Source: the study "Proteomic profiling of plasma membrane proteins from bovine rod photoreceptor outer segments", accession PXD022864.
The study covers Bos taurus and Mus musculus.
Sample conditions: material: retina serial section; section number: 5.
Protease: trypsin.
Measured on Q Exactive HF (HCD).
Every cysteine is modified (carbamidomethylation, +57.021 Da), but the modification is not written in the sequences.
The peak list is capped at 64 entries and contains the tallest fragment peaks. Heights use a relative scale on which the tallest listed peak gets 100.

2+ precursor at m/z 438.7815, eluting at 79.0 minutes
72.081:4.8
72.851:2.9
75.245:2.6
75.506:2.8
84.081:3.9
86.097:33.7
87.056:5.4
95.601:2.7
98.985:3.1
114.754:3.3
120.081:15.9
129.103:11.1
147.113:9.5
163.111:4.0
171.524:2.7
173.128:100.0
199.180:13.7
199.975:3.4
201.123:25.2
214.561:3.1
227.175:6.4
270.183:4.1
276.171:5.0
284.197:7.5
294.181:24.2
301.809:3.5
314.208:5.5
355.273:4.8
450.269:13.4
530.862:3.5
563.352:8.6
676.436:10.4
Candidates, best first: {"SLLIGVFK": "very high, 99%"}
Modified residues: none
Calculated monoisotopic mass: 875.5480 Da
Share of listed intensity explained: 86%
Backbone bonds with an ion: 5 of 7
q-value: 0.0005
Measured neutral mass: 875.548 Da
Annotation: 72.08: imm(V); 84.08: imm(K-NH3); 86.10: imm(L/I); 120.08: imm(F); 129.10: y1-H2O; 147.11: y1; 173.13: a2; 199.18: internal-LL-CO; 201.12: b2; 227.18: internal-LL; 270.18: internal-IGV; 276.17: y2-H2O; 284.20: internal-LIG; 294.18: y2; 314.21: b3; 450.27: y4; 563.35: y5; 676.44: y6